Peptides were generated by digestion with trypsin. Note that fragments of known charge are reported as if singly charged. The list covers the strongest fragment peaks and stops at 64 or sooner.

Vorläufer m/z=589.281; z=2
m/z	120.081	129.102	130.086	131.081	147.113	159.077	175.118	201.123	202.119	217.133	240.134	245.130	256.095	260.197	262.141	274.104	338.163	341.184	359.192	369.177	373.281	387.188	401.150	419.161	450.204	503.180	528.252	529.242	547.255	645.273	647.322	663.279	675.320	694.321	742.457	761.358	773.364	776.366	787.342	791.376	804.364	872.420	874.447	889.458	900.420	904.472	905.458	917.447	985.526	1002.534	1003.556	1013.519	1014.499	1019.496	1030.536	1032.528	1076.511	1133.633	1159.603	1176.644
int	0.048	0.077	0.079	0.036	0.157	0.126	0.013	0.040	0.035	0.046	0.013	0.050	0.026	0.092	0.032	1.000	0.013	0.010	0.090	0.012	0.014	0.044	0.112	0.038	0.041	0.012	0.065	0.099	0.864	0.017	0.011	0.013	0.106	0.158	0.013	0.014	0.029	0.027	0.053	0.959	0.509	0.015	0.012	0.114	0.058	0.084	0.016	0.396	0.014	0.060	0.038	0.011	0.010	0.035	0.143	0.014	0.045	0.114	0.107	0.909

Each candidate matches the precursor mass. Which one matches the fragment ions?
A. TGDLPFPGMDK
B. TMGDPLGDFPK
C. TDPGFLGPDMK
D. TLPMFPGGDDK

Which one? A, TGDLPFPGMDK. Matching b and y ions: 12 for A, 3 for B, 4 for C and 3 for D.

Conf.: secure
Assigned peaks: 147.11 = y(1) | 262.14 = y(2) | 450.20 = y(4) | 547.26 = y(5) | 694.32 = y(6) | 791.38 = y(7) | 904.47 = y(8) | 1019.50 = y(9) | 1076.51 = y(10) | 159.08 = b(2) | 274.10 = b(3) | 387.19 = b(4) | 129.10 = y(1)-H2O | 130.09 = y(1)-NH3 | 529.24 = y(5)-H2O | 773.36 = y(7)-H2O | 256.10 = b(3)-H2O | 369.18 = b(4)-H2O | 131.08 = a(2) | 359.19 = a(4) | 217.13 = PF-CO internal | 245.13 = PF internal | 401.15 = PGMD internal | 645.27 = PFPGMD internal | 120.08 = F immonium